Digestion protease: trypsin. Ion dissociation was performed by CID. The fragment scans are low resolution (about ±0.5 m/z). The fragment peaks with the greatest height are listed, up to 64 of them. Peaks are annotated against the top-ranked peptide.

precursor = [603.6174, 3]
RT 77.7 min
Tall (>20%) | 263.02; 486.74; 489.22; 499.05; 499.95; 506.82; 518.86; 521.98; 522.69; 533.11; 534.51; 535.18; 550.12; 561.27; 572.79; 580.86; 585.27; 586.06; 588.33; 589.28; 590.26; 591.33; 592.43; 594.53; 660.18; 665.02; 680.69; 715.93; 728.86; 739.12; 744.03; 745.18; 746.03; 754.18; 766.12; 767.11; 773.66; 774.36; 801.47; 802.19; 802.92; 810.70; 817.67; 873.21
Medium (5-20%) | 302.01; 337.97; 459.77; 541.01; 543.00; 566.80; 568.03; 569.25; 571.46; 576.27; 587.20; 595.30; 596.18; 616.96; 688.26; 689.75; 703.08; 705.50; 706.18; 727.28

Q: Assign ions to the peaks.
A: [(337.97, "y2+"), (550.12, "y4+"), (665.02, "y5+"), (766.12, "y6+"), (533.11, "y9++"), (590.26, "y10++"), (689.75, "y12++"), (754.18, "y13++"), (810.70, "y14++"), (302.01, "b3+"), (744.03, "b7+"), (873.21, "b8+"), (486.74, "b9++"), (522.69, "b10++"), (572.79, "b11++"), (817.67, "b15++")]

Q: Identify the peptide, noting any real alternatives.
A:
1) GMIEEALEVATDPDYR, 0.99

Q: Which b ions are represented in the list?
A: b3, b7, b8, b9, b10, b11 and b15.

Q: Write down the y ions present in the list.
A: y2, y4, y5, y6, y9, y10, y12, y13 and y14.

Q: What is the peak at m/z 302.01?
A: The peak at m/z 302.01 comes from b3+, that is, the first 3 residues (GMI), charge 1+.

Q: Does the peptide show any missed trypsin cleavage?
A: No missed sites.